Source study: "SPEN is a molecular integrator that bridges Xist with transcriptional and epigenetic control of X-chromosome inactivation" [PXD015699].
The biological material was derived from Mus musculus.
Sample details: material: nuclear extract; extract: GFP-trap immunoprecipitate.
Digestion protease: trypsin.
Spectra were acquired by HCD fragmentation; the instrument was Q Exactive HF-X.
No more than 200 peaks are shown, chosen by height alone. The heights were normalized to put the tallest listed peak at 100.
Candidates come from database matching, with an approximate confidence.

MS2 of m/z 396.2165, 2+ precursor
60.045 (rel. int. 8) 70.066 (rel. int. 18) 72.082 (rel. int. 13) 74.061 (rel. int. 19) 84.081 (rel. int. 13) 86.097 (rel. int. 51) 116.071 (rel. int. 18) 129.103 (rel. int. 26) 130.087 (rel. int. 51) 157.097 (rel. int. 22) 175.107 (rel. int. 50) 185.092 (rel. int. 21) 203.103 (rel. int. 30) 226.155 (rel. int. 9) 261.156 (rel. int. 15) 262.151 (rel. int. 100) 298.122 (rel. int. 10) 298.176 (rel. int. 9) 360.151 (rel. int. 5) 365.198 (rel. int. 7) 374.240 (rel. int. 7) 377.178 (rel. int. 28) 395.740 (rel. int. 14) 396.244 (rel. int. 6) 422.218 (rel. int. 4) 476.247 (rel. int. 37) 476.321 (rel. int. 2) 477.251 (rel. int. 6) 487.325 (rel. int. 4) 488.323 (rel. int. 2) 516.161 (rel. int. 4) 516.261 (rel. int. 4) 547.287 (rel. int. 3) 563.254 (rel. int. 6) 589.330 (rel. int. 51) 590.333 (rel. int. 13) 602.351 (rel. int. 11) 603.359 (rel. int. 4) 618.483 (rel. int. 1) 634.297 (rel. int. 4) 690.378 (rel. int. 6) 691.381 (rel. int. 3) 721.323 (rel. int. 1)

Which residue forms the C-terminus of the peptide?
Arginine, written R.

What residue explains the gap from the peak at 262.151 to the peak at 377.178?
The step is 115.027; aspartate (D) has residue mass 115.027 and matches it.

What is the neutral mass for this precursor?
In daltons, 790.418, from (m/z − 1.00728) × 2.

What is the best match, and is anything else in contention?
* TTLVDSR (99%)

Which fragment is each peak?
imm S at 60.05; imm V at 72.08; a1 at 74.06; imm L/I at 86.10; a2 at 175.11; b2-H2O at 185.09; b2 at 203.10; y2 at 262.15; b3-H2O at 298.18; y3-NH3 at 360.15; y3 at 377.18; y4 at 476.25; y4 isotope at 477.25; y5 at 589.33; y5 isotope at 590.33; y6 at 690.38; y6 isotope at 691.38

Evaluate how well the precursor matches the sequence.
Calculation gives m/z 396.2165, hence an error of 0.0 ppm.

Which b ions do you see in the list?
b2.

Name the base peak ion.
That's y2 at m/z 262.151, in other words the last 2 residues (SR), charge 1+.

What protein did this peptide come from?
Nucleoporin SEH1 (Seh1l, Q8R2U0), residues 107 to 113.